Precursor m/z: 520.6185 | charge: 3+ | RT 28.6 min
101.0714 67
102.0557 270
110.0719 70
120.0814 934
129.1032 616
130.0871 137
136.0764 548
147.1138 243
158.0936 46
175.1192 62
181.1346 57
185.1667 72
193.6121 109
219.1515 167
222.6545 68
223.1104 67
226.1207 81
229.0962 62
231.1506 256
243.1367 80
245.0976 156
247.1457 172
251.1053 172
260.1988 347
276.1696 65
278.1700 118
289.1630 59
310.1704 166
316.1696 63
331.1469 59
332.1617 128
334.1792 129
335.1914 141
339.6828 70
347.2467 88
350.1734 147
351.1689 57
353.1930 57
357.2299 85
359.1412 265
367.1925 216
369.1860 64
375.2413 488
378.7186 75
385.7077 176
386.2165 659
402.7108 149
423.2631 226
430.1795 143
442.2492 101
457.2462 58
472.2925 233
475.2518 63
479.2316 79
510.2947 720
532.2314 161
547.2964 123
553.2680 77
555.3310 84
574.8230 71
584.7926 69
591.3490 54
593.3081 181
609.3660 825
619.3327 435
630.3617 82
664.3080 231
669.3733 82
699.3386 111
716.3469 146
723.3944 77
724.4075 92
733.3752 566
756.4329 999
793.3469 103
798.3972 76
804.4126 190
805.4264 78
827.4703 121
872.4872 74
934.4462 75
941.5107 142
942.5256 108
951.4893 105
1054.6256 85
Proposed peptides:
* KVFPM(+15.99)NAFVSYLK 0.99
PTMs: oxidation on M5
Molecular formula: C75H114N16O18S
Monoisotopic mass: 1558.8218 Da
Explained intensity: 70%
Bond coverage: 10 of 12
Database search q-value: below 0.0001
Protein match: Uncharacterized protein (C3Y92_17685, A0A4P6HQB5)
Protein positions: 6-18
Observed mass: 1558.834 Da
Order taken from the database: K1-F3
Annotated peaks: 147.11: y1+; 260.20: y2+; 423.26: y3+; 510.29: y4+; 609.37: y5+; 756.43: y6+; 378.72: y6++; 827.47: y7+; 941.51: y8+; 593.31: y10++; 375.24: b3+; 472.29: b4+; 619.33: b5+; 310.17: b5++; 733.38: b6+; 367.19: b6++; 804.41: b7+; 402.71: b7++; 951.49: b8+; 129.10: y1-H2O+; 130.09: y1-NH3+; 591.35: y5-H2O+; 584.79: y10-NH3++; 357.23: b3-H2O+; 555.33: b5-CH4SO+; 669.37: b6-CH4SO+; 716.35: b6-NH3+; 934.45: b8-NH3+; 347.25: a3+; 219.15: int VF-CO; 223.11: int SY-CO; 245.10: int PM(+15.99); 247.15: int VF; 251.11: int SY; 316.17: int FVS-H2O; 332.16: int VSY-H2O; 334.18: int FVS; 350.17: int VSY; 359.14: int PM(+15.99)N; 430.18: int PM(+15.99)NA; 120.08: imm. F; 136.08: imm. Y

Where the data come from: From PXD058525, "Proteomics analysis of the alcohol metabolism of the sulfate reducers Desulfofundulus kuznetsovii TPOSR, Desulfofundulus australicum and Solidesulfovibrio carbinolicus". Sample details: material: cells; genotype: wild type; treatment: electron donor: ethanol; dose: 20 mM; medium: sulfate basal medium with cobalt and vitamin B12; time: mid-exponential phase. Digestion protease: trypsin. Mass spectrometer: Orbitrap Exploris 480. Fragmentation method: HCD.